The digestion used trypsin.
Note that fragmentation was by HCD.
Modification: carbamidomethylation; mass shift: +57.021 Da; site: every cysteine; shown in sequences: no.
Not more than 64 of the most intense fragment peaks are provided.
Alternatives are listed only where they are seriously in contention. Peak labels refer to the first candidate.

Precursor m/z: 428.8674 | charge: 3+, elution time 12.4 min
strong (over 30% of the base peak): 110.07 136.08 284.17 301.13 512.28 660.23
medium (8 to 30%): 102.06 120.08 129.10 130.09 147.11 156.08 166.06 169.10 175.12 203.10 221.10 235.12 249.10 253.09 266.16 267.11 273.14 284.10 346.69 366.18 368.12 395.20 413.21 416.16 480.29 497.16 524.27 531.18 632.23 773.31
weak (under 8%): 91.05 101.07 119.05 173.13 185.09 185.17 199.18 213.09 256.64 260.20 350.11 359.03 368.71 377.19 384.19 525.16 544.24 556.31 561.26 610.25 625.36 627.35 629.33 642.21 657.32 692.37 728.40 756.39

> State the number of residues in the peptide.
Residues: 10.

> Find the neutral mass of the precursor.
The calculation (m/z − 1.00728) × 3 returns 1283.580 Da.

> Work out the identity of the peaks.
y1 +K (147.11) | y2 +H (284.17) | y3 +E (413.21) | y4 +V (512.28) | y4^2 (256.64) | y5 +L (625.36) | y9^2 (561.26) | b2 +YH (301.13) | b3 +D (416.16) | b4 +D (531.18) | b5 +E (660.23) | b6 +L (773.31) | y1-H2O (129.10) | y1-NH3 (130.09) | y2-H2O (266.16) | y3-H2O (395.20) | y6-H2O^2 (368.71) | b5-H2O (642.21) | a2 (273.14) | a5 (632.23) | internal EH-H2O (249.10) | internal HD (253.09) | internal EH (267.11) | internal VEH (366.18) | internal HDD (368.12) | internal HDDE (497.16) | imm. E (102.06) | imm. H (110.07) | imm. Y (136.08)

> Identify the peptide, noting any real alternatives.
1. YHDDELVEHK (confidence 0.99)